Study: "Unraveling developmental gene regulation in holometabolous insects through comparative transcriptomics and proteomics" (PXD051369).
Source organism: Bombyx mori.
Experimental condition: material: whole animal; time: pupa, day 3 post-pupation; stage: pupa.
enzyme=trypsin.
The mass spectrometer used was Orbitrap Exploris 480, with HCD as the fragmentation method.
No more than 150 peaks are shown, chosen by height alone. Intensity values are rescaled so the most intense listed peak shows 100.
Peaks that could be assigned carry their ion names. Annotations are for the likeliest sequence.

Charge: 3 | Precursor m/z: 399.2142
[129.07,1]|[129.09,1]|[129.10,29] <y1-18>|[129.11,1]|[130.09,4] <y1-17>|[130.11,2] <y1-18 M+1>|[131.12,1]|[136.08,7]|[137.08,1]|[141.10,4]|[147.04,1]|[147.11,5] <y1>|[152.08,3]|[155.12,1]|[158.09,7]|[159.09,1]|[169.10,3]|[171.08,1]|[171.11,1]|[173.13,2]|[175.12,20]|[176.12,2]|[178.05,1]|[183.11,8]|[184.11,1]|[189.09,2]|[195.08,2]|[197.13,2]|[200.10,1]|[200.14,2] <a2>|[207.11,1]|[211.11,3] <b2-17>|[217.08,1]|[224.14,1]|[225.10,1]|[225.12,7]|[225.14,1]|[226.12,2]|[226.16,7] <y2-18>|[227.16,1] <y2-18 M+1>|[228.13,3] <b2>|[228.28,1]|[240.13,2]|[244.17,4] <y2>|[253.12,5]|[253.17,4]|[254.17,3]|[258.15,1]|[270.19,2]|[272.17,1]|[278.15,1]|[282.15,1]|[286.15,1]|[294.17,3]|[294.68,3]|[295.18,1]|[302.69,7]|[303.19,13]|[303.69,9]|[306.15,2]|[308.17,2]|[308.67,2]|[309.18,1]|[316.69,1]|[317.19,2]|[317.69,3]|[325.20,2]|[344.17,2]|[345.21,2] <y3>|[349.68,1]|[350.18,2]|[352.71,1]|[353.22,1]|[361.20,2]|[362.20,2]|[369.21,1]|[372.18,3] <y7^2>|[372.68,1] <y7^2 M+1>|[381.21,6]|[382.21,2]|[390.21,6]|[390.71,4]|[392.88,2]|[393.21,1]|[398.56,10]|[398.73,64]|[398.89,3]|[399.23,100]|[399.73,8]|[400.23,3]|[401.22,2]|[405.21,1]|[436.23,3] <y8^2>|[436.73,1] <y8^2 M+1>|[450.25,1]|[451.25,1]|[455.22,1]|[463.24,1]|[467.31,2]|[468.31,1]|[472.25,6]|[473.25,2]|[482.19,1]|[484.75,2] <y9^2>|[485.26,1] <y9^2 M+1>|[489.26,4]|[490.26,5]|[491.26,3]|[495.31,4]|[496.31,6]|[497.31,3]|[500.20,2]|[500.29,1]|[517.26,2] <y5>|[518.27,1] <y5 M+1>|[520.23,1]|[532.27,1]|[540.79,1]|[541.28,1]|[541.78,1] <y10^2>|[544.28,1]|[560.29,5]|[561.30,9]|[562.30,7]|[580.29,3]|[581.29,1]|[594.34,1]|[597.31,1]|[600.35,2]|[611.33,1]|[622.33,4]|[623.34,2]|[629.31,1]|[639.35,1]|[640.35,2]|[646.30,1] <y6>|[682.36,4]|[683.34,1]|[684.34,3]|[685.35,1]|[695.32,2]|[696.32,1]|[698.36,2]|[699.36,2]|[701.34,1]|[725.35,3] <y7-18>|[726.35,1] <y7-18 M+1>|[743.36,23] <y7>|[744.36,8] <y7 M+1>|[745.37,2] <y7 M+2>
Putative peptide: LNPKPEGDTPK
Estimated probability: 99%
Modifications: none
Elemental formula: C52H86N14O18
Monoisotopic mass: 1194.6245 Da
Precursor error: -3.1 ppm
Matched intensity: 19%
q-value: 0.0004
Order not fixed by the main ion series: G7-D8